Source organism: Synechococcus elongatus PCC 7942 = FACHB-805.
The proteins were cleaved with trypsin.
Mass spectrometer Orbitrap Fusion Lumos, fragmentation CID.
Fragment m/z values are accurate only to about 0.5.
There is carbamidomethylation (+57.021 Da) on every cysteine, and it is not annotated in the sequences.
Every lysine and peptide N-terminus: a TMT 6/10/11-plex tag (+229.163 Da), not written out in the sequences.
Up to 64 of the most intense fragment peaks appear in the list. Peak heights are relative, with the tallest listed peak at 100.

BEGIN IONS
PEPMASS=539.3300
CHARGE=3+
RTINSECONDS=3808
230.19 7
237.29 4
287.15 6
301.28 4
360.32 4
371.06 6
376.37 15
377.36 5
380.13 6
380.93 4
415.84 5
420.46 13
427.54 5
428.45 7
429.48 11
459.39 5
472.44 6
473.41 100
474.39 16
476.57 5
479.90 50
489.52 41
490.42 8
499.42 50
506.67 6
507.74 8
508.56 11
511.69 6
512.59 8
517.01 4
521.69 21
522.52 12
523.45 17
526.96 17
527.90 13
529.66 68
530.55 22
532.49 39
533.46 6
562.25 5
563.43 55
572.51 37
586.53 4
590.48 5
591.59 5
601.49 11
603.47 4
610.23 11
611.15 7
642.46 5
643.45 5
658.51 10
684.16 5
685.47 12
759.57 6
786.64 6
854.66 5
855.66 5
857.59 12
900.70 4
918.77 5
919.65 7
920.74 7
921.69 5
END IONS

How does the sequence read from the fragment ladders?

Neutral mass 1614.968 Da (precursor m/z 539.3300, 3+).

y series (read from the C-terminus; start 19.018, water plus a proton):
y1 376.37: +357.35 = K(+229.16)
y2 473.41: +97.04 = P
y3 601.49: +128.08 = Q
y4 658.51: +57.02 = G
y5 759.57: +101.06 = T
Gap from the last y ion to MH+: 856.41 = residues not identified by this step

With a proton (1.007) as the starting point, the b ladder from the N-terminus reads:
b(n) 586.53: +585.52 = residues not identified by this step
b(n) 685.47: +98.94 = V
b(n) 786.64: +101.17 = T
b(n) 857.59: +70.95 = A

What the steps support is [585.52 Da]VTATGQPK; they leave the rest open.

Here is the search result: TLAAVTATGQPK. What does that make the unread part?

(tmt)-TLAA accounts for the 585.52 gap (calc. 585.369).
Total: 1614.971 Da calculated, 1614.968 Da from the precursor.

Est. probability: 99%
Peak assignments: y2 = 473.41, b10-H2O²⁺ = 563.43, b8²⁺ = 479.90, b9-H2O²⁺ = 499.42, b10²⁺ = 572.51, y2 iso1 = 474.39, y1 = 376.37, b7-H2O²⁺ = 420.46, b7 = 857.59, b5 = 685.47, y3 = 601.49, b9²⁺ = 508.56, b7²⁺ = 429.48, y4 = 658.51, y5 = 759.57, b6 = 786.64, y6²⁺ = 415.84, y1 iso1 = 377.36, b4 = 586.53, y2²⁺ = 237.29, y3²⁺ = 301.28